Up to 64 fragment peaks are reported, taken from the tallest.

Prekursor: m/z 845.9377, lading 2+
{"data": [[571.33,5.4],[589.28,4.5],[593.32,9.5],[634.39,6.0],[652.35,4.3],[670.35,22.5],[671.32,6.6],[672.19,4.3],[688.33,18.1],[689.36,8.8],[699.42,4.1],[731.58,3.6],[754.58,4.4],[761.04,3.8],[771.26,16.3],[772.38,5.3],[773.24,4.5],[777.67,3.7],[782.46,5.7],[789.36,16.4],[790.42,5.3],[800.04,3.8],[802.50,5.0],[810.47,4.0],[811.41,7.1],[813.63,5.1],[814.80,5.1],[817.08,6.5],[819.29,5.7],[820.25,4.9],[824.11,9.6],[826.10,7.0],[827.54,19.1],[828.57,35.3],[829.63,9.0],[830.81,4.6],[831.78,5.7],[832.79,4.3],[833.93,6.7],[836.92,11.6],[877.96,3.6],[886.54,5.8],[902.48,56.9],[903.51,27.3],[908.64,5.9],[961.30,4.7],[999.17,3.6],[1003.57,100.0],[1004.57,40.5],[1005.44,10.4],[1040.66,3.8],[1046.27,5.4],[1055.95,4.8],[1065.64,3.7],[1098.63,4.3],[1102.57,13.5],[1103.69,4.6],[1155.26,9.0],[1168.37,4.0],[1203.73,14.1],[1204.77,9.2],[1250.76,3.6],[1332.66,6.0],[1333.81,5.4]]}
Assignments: 1003.57 = y(9), 902.48 = y(8), 1004.57 = y(9) 13C, 903.51 = y(8) 13C, 670.35 = b(7)-18, 688.33 = b(7), 789.36 = b(8), 771.26 = b(8)-18, 1203.73 = y(11), 1102.57 = y(10), 836.92 = precursor-18^2, 593.32 = y(5), 1204.77 = y(11) 13C, 689.36 = b(7) 13C, 1332.66 = y(12), 886.54 = b(9), 1333.81 = y(12) 13C, 571.33 = b(6)-18, 790.42 = b(8) 13C, 772.38 = b(8)-18 13C, 1103.69 = y(10) 13C, 589.28 = b(6), 1098.63 = b(11)
Assignment: GDSVETVTPLVEAAFR
Confidence: confident
Alternative assignments: none
Modified residues: none
Calculated monoisotopic mass: 1689.8574 Da
Mass error: +2.1 ppm
Bond coverage: 7 of 15
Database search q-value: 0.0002
Source protein: GIY-YIG nuclease family protein (JK351_10020, A0A8T5CDI0)
Protein positions: 155-170
Organism: Haloferax volcanii
Residues whose order the peaks leave open: G1-V4, L10-V11, E12-R16

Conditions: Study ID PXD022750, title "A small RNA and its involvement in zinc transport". Sampled organism(s): Haloferax volcanii. The sample: strain: H66; genotype: wild type; material: cells; extract: cytosolic fraction; medium: Hv-Ca medium with uracil; time: exponential phase (OD650 0.6-0.74). The digest was prepared with trypsin. Data were collected with CID fragmentation on LTQ Orbitrap Velos. Fragments were measured at unit resolution, so match them within 0.5 m/z.